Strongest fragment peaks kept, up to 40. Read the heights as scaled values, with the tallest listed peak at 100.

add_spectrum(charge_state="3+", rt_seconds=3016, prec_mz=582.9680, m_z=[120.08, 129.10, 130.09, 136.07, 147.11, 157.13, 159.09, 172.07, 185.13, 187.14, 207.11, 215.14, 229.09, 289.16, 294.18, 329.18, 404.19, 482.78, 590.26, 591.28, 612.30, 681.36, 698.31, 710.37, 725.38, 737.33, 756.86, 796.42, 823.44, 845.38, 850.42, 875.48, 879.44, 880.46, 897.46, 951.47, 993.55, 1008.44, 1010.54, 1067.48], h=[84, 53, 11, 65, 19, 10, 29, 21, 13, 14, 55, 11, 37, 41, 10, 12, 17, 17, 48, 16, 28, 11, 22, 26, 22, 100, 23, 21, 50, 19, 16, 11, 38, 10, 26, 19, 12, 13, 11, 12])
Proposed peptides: {"KAEPGELATIFWDNR": "high"}
Modifications: none; Elemental formula: C79H119N21O24; Calculated mass: 1745.8737 Da; Precursor mass error: +4.9 ppm; Share of listed intensity explained: 52%; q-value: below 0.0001; Protein: Protein kinase domain-containing protein (scyl-1, Q23215); Taxon: Caenorhabditis elegans; Observed mass: 1745.882 Da; Residues the ladder does not order: K1-E3, P4-E6, N14-R15
Interpreted peaks: imm(F) at 120.08 | internal LA-CO at 157.13 | imm(W) at 159.09 | internal LA at 185.13 | internal TI-CO at 187.14 | internal TI at 215.14 | y2 at 289.16 | b3 at 329.18 | y3 at 404.19 | y4 at 590.26 | b6 at 612.30 | b7 at 725.38 | y5 at 737.33 | b8 at 796.42 | y6 at 850.42 | b9-H2O at 879.44 | b9 at 897.46 | y7 at 951.47 | b10 at 1010.54

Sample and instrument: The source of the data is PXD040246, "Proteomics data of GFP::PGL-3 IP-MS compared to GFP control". Biological source: Caenorhabditis elegans. The digesting enzyme was trypsin. Mass spectrometer Orbitrap Exploris 480, fragmentation HCD.